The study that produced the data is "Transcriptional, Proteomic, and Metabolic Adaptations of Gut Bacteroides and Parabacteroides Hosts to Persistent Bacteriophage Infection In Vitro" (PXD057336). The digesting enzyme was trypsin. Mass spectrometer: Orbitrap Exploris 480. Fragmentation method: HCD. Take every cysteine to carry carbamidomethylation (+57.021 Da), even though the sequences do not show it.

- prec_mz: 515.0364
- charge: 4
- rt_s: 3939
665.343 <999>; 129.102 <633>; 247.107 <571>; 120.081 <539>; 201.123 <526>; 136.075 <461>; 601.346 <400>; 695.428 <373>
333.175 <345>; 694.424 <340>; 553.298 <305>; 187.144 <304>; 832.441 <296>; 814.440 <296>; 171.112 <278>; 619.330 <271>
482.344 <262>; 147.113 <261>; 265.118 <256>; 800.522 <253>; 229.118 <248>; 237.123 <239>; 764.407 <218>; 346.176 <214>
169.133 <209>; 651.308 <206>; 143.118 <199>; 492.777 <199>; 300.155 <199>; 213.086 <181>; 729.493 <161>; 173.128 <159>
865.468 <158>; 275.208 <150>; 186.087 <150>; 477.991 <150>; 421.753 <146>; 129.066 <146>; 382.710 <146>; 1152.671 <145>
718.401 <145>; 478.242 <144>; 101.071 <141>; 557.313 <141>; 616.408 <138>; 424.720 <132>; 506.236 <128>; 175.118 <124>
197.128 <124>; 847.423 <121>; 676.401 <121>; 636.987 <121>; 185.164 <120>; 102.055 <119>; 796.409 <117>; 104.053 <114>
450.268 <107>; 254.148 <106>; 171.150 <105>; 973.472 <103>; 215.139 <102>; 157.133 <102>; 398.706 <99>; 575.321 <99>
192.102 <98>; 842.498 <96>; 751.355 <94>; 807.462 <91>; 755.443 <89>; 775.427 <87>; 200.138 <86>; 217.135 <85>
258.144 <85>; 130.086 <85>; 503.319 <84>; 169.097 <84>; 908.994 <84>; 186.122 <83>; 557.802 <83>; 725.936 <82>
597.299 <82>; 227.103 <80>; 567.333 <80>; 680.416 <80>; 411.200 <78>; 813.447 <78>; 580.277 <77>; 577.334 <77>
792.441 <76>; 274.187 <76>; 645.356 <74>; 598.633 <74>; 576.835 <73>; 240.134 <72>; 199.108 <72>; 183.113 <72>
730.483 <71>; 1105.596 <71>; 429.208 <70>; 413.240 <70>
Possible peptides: {"LGASDYVAKPVNPDELLKK": 0.90}
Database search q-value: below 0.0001
Order not shown by the fragments: L1-G2, A3-D5, A8-K9, P10-N12, P13-L17
Matched peaks: 102.055 = immonium E | 129.102 = y1-H2O | 130.086 = y1-NH3 | 136.075 = immonium Y | 143.118 = a2 | 147.113 = y1 | 171.112 = b2 | 275.208 = y2 | 413.240 = y7-NH3++ | 421.753 = y7++ | 576.835 = y10++ | 577.334 = y10++ M+1 | 676.401 = y12++ | 725.936 = y13++ | 807.462 = y14++ | 842.498 = y7 | 1152.671 = y10
Likely co-fragmented peptide: ANATAPAINVLETEK (3+), giving 186.087 = b2 | 429.208 = b5 | 597.299 = b7 | 619.330 = y5 | 718.401 = y6 | 832.441 = y7